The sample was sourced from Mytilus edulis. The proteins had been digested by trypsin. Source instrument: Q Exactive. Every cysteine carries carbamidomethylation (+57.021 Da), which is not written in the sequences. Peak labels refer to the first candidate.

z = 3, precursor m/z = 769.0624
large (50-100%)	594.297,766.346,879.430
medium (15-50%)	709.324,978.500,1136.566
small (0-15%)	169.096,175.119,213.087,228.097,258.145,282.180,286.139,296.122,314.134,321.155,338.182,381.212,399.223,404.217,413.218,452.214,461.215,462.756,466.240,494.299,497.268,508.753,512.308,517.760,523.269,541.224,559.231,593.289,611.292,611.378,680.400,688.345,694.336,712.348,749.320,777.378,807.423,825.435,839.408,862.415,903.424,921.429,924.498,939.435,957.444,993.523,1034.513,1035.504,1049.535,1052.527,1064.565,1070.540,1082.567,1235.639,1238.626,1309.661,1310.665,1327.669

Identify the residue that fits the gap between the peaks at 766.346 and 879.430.
Taking the difference yields 113.084, in agreement with leucine or isoleucine (L/I), residue mass 113.084.

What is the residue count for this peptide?
23 residues in total.

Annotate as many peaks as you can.
175.119	y1 +R
338.182	y2 +Y
466.240	y3 +Q
594.297	y5 +AG
709.324	y6 +D
766.346	y7 +G
879.430	y8 +L
978.500	y9 +V
1049.535	y10 +A
1136.566	y11 +S
1235.639	y12 +V
924.498	y18 2+
559.231	b6
957.444	b10
1070.540	b11 +I
1327.669	b14 +VSA
321.155	y2-NH3
749.320	y7-NH3
228.097	b3-H2O
541.224	b6-H2O
939.435	b10-H2O
1052.527	b11-H2O
1238.626	b13-H2O
1309.661	b14-H2O
213.087	PD internal
258.145	VSA internal
286.139	STP internal
296.122	TPD-H2O internal
314.134	TPD internal
399.223	TPSL internal
512.308	PSLTI internal
611.378	PSLTIV internal
1310.665	b14-H2O iso1

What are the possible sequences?
1) GSTPDTPSLTIVSAVLGDAGQYR | 0.99

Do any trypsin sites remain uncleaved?
None were missed.

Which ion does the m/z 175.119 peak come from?
Ion: y1. m/z: 175.119. Corresponds to the last residue (R), charge 1+.